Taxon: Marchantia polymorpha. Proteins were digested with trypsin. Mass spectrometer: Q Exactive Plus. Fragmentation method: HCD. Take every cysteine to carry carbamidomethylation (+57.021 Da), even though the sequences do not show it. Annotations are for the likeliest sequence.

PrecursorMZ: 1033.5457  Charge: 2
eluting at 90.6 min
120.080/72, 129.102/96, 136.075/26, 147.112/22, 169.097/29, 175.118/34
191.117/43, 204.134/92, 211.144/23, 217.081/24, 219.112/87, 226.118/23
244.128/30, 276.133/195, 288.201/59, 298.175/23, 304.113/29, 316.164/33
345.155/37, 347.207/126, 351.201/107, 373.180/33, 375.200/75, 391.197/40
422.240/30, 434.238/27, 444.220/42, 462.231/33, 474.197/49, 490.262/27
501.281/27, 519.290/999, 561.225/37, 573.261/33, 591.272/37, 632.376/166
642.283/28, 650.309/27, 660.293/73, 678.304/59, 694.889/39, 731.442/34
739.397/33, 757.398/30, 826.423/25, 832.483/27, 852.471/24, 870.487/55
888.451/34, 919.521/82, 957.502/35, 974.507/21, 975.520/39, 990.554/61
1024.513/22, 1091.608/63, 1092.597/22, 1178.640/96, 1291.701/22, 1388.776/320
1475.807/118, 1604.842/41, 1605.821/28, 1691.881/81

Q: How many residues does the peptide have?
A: 21 amino acid residues.

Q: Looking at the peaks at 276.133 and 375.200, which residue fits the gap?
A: The step is 99.067; valine (V) has residue mass 99.068 and matches it.

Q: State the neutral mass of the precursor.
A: 2065.077 Da, calculated as (m/z − 1.00728) × 2.

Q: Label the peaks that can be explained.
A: 519.290 -> y5, 1388.776 -> y14, 276.133 -> b3, 632.376 -> y6, 347.207 -> a4, 1475.807 -> y15, 351.201 -> y3, 129.102 -> y1-H2O, 1178.640 -> y12, 204.134 -> y2, 219.112 -> b2, 919.521 -> y9, 1691.881 -> y17, 375.200 -> b4, 660.293 -> b7-H2O, 120.080 -> immonium F, 1091.608 -> y11, 990.554 -> y10, 678.304 -> b7, 191.117 -> a2, 444.220 -> b5-H2O, 1604.842 -> y16, 391.197 -> int. FGVS, 694.889 -> y14^2, 591.272 -> b6, 731.442 -> y7, 888.451 -> b9, 316.164 -> int. PAF, 462.231 -> b5, 573.261 -> b6-H2O, 244.128 -> int. GVS, 422.240 -> y4, 169.097 -> int. PA, 304.113 -> int. SES, 832.483 -> y8, 650.309 -> a7, 434.238 -> a5, 217.081 -> int. SE, 226.118 -> int. GVS-H2O, 211.144 -> int. PL, 298.175 -> int. SPL, 1291.701 -> y13, 147.112 -> y1

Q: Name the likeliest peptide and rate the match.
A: AFGVSESPLSTASTVIPAFGK
Chance of being right: 99%
Competing matches: -

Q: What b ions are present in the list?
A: b2, b3, b4, b5, b6, b7 and b9.

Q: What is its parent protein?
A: TCHQD class glutathione S-transferase (AXG93_4101s1090, A0A176VCP1), residues 352 to 372; the same sequence is also encoded elsewhere (other genes: 1).

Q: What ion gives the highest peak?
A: You are looking at y5 at m/z 519.290, which corresponds to the last 5 residues (PAFGK), charge 1+.

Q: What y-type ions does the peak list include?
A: y1, y2, y3, y4, y5, y6, y7, y8, y9, y10, y11, y12, y13, y14, y15, y16 and y17.